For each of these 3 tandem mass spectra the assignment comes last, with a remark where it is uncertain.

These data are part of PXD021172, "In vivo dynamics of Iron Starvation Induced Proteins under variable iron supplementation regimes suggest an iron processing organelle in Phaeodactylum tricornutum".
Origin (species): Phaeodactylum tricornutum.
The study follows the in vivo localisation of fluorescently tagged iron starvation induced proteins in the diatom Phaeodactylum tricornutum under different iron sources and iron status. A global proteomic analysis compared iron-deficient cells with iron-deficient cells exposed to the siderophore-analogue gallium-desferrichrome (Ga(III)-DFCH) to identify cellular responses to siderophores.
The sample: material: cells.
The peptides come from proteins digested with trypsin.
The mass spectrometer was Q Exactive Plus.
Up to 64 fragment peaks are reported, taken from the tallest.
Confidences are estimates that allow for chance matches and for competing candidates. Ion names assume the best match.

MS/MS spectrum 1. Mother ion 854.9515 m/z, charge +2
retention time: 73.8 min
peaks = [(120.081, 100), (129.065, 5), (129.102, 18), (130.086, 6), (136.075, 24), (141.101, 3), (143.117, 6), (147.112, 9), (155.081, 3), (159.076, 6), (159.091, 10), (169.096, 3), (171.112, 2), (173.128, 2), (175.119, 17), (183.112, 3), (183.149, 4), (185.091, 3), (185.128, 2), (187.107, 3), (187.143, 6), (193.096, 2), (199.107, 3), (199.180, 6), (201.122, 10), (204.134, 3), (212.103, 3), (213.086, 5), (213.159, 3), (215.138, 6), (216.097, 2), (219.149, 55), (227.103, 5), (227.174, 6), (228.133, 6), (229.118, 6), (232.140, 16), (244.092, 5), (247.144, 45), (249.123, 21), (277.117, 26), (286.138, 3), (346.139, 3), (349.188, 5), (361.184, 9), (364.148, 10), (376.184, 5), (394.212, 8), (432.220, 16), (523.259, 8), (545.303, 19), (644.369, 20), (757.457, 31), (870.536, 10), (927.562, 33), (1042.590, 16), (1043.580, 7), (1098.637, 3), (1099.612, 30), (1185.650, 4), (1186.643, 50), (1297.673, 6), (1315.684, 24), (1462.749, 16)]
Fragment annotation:
m/z 175.119: y1
m/z 232.140: y2
m/z 361.184: y3
m/z 432.220: y4
m/z 545.303: y5
m/z 644.369: y6
m/z 757.457: y7
m/z 870.536: y8
m/z 927.562: y9
m/z 1042.590: y10
m/z 1099.612: y11
m/z 1186.643: y12
m/z 1315.684: y13
m/z 1462.749: y14
m/z 247.144: b2
m/z 394.212: b3
m/z 523.259: b4
m/z 1297.673: y13-H2O
m/z 219.149: a2
m/z 143.117: internal GI-CO
m/z 171.112: internal GI
m/z 185.128: internal LA
m/z 199.180: internal II-CO
m/z 213.159: internal IV
m/z 227.174: internal II
m/z 249.123: internal FE-CO
m/z 277.117: internal FE
m/z 286.138: internal N(+0.98)GI
m/z 346.139: internal FES-H2O
m/z 364.148: internal FES
m/z 376.184: internal VFE
m/z 120.081: F immonium
Proposed peptide: FVFESGN(+0.98)GIIVLAEGR (prob. 99%)
PTMs: deamidation on N7; Monoisotopic mass: 1707.8832 Da; Precursor error: +3.1 ppm; Bond coverage: 14 of 15; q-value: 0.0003; From protein: Adenosylhomocysteinase (PHATRDRAFT_18319, B7FT14); Residues: 374-389

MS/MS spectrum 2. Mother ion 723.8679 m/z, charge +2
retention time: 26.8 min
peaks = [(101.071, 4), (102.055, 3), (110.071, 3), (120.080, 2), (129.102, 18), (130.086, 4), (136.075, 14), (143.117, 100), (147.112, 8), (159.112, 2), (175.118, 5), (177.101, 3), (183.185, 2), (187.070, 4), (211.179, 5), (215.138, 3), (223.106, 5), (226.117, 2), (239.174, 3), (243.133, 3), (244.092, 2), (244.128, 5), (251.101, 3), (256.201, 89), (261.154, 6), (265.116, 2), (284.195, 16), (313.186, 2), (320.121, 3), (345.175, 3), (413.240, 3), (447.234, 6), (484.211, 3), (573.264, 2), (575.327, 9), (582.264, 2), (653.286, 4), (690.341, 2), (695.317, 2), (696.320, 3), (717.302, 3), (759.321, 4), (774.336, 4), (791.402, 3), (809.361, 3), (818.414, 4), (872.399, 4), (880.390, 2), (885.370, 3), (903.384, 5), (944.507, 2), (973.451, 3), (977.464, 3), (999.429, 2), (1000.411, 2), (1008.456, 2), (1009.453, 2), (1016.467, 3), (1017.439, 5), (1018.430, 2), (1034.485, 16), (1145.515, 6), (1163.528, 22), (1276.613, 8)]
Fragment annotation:
m/z 147.112: y1
m/z 261.154: y2
m/z 447.234: y3
m/z 575.327: y4
m/z 791.402: y6
m/z 977.464: y8
m/z 1034.485: y9
m/z 1163.528: y10
m/z 582.264: y10(2+)
m/z 1276.613: y11
m/z 284.195: b2
m/z 413.240: b3
m/z 872.399: b8
m/z 129.102: y1-H2O
m/z 130.086: y1-NH3
m/z 244.128: y2-NH3
m/z 1016.467: y9-H2O
m/z 1145.515: y10-H2O
m/z 573.264: y10-H2O(2+)
m/z 143.117: a1
m/z 256.201: a2
m/z 187.070: internal EG
m/z 215.138: internal LE-CO
m/z 243.133: internal LE
m/z 244.092: internal EGG
m/z 345.175: internal TDK
m/z 102.055: E immonium
Proposed peptide: (+57.02)-LLEGGETDKWNK (prob. 85%)
PTMs: carbamidomethylation on the N-terminus; Monoisotopic mass: 1445.7151 Da; Precursor error: +4.3 ppm; Bond coverage: 9 of 11; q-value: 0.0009; From protein: Adenosylhomocysteinase (PHATRDRAFT_18319, B7FT14); Residues: 181-192

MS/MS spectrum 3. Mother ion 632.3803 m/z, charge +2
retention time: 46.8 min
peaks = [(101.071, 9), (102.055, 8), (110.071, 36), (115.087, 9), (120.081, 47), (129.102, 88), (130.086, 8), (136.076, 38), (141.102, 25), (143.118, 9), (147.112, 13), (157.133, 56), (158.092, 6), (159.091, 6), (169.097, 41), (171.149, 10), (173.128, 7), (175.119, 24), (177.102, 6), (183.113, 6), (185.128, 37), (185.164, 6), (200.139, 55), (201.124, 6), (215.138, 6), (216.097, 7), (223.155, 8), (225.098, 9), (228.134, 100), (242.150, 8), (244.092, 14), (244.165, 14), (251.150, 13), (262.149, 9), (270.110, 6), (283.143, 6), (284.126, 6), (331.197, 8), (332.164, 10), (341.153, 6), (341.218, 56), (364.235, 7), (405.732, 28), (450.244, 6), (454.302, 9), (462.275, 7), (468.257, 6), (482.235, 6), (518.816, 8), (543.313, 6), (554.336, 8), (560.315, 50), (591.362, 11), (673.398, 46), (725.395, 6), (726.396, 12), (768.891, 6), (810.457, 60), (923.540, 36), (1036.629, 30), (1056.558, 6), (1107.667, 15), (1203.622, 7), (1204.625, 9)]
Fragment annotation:
m/z 175.119: y1
m/z 560.315: y6
m/z 673.398: y7
m/z 810.457: y8
m/z 405.732: y8(2+)
m/z 923.540: y9
m/z 462.275: y9(2+)
m/z 1036.629: y10
m/z 518.816: y10(2+)
m/z 1107.667: y11
m/z 554.336: y11(2+)
m/z 228.134: b2
m/z 341.218: b3
m/z 454.302: b4
m/z 591.362: b5
m/z 158.092: y1-NH3
m/z 129.102: a1
m/z 200.139: a2
m/z 157.133: internal AL-CO
m/z 173.128: internal SL-CO
m/z 183.113: internal SL-H2O
m/z 185.128: internal AL
m/z 201.124: internal SL
m/z 223.155: internal LH-CO
m/z 242.150: internal LGA
m/z 251.150: internal LH
m/z 364.235: internal LLH
m/z 110.071: H immonium
Proposed peptide: (+57.02)-VALLHLGSLGAR (prob. 80%)